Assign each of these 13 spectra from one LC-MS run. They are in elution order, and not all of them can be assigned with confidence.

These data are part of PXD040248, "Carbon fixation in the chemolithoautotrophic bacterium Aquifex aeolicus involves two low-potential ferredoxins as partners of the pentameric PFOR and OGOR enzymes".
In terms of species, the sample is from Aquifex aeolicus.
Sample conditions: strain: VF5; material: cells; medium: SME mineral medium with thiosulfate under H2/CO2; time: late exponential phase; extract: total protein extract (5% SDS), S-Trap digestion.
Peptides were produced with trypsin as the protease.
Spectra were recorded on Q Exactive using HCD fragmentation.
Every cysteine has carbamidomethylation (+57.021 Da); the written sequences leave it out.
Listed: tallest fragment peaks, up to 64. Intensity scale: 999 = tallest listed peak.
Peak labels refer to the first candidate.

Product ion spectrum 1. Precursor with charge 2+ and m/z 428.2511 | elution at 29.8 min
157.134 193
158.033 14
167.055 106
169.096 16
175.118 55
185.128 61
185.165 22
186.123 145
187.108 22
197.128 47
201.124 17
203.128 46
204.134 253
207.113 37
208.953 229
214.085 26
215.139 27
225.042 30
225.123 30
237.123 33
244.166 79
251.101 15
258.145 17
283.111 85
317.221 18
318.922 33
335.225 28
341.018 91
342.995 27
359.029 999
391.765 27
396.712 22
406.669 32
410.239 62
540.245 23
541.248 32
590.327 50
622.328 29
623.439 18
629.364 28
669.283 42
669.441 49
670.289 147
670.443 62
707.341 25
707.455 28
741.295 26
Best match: unassigned

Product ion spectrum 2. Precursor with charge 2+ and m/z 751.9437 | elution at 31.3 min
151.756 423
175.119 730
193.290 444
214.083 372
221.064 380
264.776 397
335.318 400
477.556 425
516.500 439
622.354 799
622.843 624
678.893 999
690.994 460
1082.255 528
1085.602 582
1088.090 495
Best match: not identified

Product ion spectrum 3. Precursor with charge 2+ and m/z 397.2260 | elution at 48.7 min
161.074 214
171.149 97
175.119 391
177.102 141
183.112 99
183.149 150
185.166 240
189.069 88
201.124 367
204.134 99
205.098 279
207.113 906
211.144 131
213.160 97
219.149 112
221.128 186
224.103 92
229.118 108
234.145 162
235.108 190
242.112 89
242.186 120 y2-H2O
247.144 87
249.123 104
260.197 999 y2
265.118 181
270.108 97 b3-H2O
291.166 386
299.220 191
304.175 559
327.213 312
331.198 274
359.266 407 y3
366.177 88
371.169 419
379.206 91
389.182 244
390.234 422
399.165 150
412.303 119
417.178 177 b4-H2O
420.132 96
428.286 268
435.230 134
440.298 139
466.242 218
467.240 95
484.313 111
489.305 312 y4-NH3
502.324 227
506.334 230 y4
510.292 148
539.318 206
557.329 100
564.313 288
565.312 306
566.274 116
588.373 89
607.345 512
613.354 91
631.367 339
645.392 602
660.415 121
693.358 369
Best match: EGTFVIK 0.60; or other 0.40

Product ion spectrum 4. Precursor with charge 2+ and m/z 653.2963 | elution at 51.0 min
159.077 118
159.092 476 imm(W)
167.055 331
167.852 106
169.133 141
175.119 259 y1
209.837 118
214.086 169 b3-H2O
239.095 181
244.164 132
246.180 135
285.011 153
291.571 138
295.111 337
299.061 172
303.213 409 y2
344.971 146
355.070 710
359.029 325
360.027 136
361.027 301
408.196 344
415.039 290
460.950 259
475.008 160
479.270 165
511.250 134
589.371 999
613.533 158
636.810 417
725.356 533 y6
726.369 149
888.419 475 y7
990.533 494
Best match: SGSWYSYGDKR 0.85; or other 0.15
Chemical formula: C58H80N16O19 | Theoretical neutral mass: 1304.5786 Da | Precursor mass error: -0.4 ppm | Intensity explained: 24% | Bond coverage: 4 of 10 | Residues whose order the peaks leave open: S1-W4, S6-D9

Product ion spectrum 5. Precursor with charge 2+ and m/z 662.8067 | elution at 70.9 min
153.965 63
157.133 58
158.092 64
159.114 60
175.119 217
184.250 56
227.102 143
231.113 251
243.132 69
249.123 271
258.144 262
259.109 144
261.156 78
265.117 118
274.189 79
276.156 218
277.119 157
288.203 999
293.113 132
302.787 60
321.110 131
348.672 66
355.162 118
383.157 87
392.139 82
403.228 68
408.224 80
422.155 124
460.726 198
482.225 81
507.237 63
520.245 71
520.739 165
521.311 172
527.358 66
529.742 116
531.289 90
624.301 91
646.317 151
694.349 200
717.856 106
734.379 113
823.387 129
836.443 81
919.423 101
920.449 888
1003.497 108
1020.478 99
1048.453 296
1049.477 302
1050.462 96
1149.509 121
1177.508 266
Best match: none found

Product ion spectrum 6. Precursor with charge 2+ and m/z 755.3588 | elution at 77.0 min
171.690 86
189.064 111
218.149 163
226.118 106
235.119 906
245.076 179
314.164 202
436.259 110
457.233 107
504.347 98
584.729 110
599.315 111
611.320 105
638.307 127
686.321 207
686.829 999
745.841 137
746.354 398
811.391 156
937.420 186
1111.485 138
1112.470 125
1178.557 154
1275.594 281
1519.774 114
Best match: no confident match

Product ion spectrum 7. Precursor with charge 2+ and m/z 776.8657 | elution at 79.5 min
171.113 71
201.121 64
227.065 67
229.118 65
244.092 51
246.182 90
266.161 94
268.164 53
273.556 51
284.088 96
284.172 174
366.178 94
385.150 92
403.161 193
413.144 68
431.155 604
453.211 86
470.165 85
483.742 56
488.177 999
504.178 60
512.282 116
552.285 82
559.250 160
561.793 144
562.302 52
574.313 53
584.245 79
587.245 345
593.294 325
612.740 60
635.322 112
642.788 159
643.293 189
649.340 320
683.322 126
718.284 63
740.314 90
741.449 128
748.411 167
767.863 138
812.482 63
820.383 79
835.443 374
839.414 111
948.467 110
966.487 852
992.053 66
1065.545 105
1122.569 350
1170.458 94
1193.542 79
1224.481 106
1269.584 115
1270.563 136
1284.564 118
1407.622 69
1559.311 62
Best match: no confident match

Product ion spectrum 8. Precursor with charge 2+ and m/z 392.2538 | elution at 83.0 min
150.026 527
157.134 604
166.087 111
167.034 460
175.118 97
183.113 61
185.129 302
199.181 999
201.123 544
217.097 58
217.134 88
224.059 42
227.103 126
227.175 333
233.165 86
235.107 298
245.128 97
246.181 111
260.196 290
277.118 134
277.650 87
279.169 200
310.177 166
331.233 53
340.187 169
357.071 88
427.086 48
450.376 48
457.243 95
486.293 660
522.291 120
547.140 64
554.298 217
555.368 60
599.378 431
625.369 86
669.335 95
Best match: no confident match

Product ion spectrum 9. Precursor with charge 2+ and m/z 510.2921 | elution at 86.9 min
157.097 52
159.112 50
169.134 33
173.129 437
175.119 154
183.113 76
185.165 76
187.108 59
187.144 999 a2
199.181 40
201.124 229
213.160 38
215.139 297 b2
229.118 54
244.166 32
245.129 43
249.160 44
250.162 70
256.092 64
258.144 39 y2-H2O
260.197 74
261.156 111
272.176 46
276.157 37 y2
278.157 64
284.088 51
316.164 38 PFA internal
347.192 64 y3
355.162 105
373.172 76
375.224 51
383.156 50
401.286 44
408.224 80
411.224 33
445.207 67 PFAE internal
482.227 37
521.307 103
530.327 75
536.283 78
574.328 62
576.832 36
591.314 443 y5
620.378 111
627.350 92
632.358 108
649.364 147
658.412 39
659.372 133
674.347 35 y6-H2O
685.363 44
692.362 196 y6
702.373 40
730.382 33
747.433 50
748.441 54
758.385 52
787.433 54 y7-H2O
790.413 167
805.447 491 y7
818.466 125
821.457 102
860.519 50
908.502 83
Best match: TILTPFAEK 0.90
Chemical formula: C48H78N10O14 | Theoretical neutral mass: 1018.5699 Da | Precursor mass error: -0.2 ppm | Intensity explained: 40% | Bond coverage: 5 of 8 | Residues whose order the peaks leave open: T1-I2, P5-F6, E8-K9

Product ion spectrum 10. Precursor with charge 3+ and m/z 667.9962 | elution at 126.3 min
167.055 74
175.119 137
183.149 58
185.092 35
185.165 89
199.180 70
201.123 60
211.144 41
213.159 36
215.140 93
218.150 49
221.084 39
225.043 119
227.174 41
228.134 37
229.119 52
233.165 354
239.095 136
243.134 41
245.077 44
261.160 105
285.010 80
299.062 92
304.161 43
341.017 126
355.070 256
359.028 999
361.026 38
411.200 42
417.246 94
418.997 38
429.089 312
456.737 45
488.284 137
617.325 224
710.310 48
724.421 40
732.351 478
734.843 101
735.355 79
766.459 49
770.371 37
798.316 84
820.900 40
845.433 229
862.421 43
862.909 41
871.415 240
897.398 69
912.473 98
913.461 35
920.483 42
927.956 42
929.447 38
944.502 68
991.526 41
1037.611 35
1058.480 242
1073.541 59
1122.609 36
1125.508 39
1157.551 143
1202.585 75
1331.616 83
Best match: no confident match

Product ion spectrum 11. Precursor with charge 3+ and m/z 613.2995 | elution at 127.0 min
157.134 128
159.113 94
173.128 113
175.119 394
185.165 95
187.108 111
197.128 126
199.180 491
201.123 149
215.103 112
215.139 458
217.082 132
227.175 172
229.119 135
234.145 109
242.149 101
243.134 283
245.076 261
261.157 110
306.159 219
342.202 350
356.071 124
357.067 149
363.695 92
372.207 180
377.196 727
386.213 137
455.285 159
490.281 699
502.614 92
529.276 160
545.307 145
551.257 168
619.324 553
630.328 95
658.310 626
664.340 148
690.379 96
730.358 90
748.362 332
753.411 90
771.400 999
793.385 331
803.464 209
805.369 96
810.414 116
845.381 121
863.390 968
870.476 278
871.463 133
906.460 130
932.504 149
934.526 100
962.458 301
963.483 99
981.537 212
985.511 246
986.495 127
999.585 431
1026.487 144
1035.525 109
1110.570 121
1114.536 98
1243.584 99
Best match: unassigned

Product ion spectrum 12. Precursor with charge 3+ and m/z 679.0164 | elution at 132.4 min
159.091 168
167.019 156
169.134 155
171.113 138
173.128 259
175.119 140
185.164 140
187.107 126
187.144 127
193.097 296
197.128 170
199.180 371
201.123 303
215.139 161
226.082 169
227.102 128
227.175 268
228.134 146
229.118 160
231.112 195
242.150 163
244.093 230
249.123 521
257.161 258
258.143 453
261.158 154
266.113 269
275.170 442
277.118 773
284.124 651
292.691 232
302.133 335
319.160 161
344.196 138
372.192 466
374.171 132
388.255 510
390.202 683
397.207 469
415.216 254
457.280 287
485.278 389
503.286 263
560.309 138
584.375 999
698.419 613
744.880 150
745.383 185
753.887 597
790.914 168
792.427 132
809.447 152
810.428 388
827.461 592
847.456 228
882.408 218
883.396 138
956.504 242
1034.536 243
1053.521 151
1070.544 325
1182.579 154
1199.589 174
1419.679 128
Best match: no peptide assigned

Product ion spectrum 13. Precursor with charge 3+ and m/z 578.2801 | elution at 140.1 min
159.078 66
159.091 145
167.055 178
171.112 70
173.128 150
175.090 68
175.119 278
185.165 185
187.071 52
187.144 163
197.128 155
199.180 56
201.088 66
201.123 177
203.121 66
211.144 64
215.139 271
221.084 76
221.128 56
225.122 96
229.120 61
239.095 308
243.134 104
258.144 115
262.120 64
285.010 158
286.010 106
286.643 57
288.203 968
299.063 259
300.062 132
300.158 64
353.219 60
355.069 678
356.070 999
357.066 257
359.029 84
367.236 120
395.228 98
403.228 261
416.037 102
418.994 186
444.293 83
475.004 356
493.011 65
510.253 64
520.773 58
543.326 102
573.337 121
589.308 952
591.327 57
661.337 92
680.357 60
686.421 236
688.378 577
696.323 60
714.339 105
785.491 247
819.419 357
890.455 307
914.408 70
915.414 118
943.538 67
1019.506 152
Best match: no confident match